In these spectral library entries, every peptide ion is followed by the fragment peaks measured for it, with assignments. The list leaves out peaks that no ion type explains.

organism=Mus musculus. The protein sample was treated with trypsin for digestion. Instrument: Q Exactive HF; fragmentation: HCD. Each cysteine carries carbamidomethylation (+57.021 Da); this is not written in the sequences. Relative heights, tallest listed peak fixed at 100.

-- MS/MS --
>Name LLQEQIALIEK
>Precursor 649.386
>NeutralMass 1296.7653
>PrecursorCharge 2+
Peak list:
129.10;49 [y1-H2O]
130.09;21 [y1-NH3]
147.11;42 [y1]
199.18;100 [a2]
227.17;35 [b2]
258.14;28 [y2-H2O]
276.15;33 [y2]
298.21;6 [IAL internal]
355.23;8 [b3]
371.19;8 [LQE internal]
389.24;10 [y3]
427.25;6 [ALIE internal]
502.32;21 [y4]
527.30;20 [y9-H2O(2+)]
573.36;41 [y5]
686.44;20 [y6]
943.54;26 [y8]
1054.57;23 [y9-NH3]
1071.60;22 [y9]
Estimated confidence: confident, 99%